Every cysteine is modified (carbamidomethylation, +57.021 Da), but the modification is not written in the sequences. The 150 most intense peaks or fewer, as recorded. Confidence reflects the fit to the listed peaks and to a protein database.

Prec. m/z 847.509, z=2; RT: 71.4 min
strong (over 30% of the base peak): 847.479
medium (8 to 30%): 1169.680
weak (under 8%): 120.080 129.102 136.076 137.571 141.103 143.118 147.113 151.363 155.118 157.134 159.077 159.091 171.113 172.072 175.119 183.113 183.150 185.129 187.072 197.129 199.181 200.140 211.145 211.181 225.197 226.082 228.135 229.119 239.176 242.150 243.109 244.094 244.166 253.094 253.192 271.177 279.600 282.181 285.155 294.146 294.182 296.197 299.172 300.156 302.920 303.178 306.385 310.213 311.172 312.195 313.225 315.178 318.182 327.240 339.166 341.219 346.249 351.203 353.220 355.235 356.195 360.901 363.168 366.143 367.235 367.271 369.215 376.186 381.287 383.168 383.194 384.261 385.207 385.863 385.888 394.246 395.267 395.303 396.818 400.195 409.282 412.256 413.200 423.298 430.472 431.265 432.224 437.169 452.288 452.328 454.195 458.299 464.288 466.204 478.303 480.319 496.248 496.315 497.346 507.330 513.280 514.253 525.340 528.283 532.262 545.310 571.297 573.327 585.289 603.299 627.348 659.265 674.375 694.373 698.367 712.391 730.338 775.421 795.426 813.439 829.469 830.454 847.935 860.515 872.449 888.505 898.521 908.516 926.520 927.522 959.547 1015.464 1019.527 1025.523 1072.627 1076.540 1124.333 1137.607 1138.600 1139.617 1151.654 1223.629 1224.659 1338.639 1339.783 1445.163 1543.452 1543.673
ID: AIGLGIPIAITTDTLPK
Reliability: almost certain
PTMs: none
Measured neutral mass: 1693.003 Da
Residues the ladder does not order: A1-I2, T14-L15
Peak identities: 129.102 is y1-H2O, 147.113 is y1, 157.134 is a2, 185.129 is b2, 228.135 is int. GLG, 242.150 is b3, 244.166 is y2, 282.181 is int. PIA, 312.195 is int. TLP, 327.240 is a4, 341.219 is int. IGLG, 355.235 is b4, 384.261 is a5, 394.246 is b5-H2O, 395.267 is int. IPIA, 412.256 is b5, 458.299 is y4, 496.315 is int. PIAIT, 497.346 is a6, 507.330 is b6-H2O, 525.340 is b6, 573.327 is y5, 674.375 is y6, 775.421 is y7, 888.505 is y8, 959.547 is y9, 1072.627 is y10, 1169.680 is y11, 1339.783 is y13
Apparently also in the isolation window: ENLDFGFGSTYIGFK/2 at m/z 847.91, with 244.094 is b2, 294.182 is y2, 351.203 is y3, 464.288 is y4, 627.348 is y5, 872.449 is y8, 1019.527 is y9, 1076.540 is y10, 1338.639 is y12

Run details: Sample conditions: organism: Treponema phagedenis; material: cell pellet. Peptides were produced with trypsin as the protease. MS instrument: Q Exactive.